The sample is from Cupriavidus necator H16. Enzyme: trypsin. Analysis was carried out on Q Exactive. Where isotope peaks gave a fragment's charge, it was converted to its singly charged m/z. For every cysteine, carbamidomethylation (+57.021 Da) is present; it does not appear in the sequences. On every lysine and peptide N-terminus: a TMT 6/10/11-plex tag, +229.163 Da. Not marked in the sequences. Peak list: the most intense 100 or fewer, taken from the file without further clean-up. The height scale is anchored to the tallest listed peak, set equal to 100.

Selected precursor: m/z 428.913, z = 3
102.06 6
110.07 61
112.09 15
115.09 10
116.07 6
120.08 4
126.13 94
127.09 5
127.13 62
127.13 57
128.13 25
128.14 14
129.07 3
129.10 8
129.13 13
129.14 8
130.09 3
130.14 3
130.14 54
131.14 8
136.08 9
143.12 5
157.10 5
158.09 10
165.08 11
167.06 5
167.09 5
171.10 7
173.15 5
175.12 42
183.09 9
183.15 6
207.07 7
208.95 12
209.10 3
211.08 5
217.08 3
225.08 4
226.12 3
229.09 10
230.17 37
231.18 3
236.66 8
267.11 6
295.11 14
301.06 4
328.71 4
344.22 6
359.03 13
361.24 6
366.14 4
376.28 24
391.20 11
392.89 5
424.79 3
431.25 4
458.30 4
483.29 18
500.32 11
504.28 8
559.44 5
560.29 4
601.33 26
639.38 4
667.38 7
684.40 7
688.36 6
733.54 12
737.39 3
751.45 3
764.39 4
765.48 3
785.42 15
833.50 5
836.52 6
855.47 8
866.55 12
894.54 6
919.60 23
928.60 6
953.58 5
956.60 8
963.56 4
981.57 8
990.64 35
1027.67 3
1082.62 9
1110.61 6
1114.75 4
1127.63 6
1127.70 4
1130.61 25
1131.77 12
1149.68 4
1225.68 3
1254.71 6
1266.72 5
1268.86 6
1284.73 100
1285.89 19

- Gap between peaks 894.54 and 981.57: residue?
  The gap comes to 87.03. The residue that fits is serine (S), residue mass 87.03.

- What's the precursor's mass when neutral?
  A neutral mass of 1283.717 Da follows from (m/z − 1.00728) × 3.

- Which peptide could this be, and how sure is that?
  NRPSPISQ(deam)R [confident]

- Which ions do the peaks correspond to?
  immonium R-NH3 (112.09), reporter ion (126.13), reporter ion (127.13), reporter ion (127.13), reporter ion (128.13), reporter ion (128.14), reporter ion (129.13), reporter ion (129.14), reporter ion (130.14), reporter ion (130.14), reporter ion (131.14), y1-NH3 (158.09), y1 (175.12), cleaved tag (230.17), cleaved tag M+1 (231.18), b1 (344.22), y3 (391.20), b2-NH3 (483.29), b2 (500.32), y4 (504.28), y5 (601.33), b4-NH3 (667.38), b4 (684.40), y6 (688.36), y7 (785.42), a6 (866.55), b6 (894.54), a7 (953.58), b7-H2O (963.56), b7 (981.57), a8 (1082.62), b8 (1110.61), p (1284.73)

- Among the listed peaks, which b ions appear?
  b1, b2, b4, b6, b7 and b8.

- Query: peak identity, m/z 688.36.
  Assignment for m/z 688.36: y6, i.e. the last 6 residues (SPISQR), charge 1+.

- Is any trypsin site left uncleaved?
  Missed sites: 0.

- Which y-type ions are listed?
  y1, y3, y4, y5, y6 and y7.